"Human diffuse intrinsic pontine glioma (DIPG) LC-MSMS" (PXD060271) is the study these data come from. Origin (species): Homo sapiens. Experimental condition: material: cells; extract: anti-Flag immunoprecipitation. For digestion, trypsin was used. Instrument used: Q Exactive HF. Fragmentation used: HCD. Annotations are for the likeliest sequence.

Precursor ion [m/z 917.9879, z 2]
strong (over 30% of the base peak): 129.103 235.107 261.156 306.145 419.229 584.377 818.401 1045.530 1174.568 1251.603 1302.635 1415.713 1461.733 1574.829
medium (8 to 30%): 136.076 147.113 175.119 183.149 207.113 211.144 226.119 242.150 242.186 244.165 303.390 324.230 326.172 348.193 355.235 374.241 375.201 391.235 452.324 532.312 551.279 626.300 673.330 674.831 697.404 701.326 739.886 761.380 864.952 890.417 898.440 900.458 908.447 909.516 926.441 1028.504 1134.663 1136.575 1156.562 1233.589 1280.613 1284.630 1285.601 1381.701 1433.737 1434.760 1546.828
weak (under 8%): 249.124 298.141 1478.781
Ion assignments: 261.156 y2, 374.241 y3, 584.377 y5, 1134.663 y10, 249.124 b2, 701.326 b6, 926.441 b8, 1136.575 b10, 1251.603 b11, 626.300 b11^2, 674.831 b12^2, 1461.733 b13, 1574.829 b14, 1233.589 b11-H2O, 673.330 a6, 898.440 a8, 1433.737 a13, 1546.828 a14, 324.230 int. PLL, 326.172 int. PID, 452.324 int. PLLK
Putative peptide: FTISDHPQPIDPLLKN - 99%
Elemental formula: C84H131N21O25
Error: -0.7 ppm
Explained intensity: 34%
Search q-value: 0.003
Protein: Cullin-associated NEDD8-dissociated protein 1 (CAND1, Q86VP6)
Location: 991-1006
Organism: Homo sapiens
Peptide ends: one end was not made by the enzyme
Order not fixed by the main ion series: F1-T2, I3-H6, P7-Q8, P9-I10, K15-N16